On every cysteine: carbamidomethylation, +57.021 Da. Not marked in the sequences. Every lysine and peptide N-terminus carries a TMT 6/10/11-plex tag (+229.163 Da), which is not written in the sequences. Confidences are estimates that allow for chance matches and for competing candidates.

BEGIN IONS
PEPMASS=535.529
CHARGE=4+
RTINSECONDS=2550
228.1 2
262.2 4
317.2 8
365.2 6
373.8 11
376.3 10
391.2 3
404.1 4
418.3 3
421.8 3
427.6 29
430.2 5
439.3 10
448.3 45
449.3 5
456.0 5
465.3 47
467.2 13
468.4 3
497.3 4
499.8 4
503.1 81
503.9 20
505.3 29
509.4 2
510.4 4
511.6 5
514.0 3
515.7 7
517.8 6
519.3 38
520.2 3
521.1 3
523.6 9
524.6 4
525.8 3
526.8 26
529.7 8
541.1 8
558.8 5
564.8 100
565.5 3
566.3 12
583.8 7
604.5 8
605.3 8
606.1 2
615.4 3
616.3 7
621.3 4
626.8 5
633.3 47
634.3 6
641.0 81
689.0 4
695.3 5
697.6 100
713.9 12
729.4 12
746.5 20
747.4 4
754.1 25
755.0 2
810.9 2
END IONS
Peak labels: {"y2": 262.2, "y3": 391.2, "y4": 448.3, "y5": 519.3, "y6": 633.3, "y7": 746.5, "y7++": 373.8, "y11++": 604.5, "b10++": 641.0, "b10+++": 427.6, "b11++": 697.6, "b12++": 754.1, "b12+++": 503.1, "b13+++": 541.1, "b14+++": 564.8, "y7-NH3": 729.4, "b11+++ or y9++": 465.3, "a3 or b7++": 467.2, "y4 M+1": 449.3, "y5 M+1": 520.2, "y6 M+1": 634.3, "y7 M+1": 747.4}
Interpretation: AGHHQTAYNALLNAGESR [almost certain, 99%]
Elemental formula: C88[13C]4H144N29[15N]O29 | Theoretical neutral mass: 2138.0820 Da | Share of listed intensity explained: 72% | Protein's organism: Homo sapiens | Order not shown by the fragments: A1-A7, Y8-A10, S17-R18

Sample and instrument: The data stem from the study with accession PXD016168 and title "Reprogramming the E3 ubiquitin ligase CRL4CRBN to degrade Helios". The sample material stems from Homo sapiens. The sample: run type: fraction series; strain: Jurkat; material: cells; health: T-cell acute lymphoblastic leukemia cell line; time: 4 hours; tmt channels: vehicle (DMSO) x3, ALV1 1 µM, ALV2 1 µM; fraction: 13. For digestion, trypsin was used. Mass spectrometer: Orbitrap Fusion Lumos. Fragmentation method: CID. MS2 resolution: low (0.5 m/z tolerance).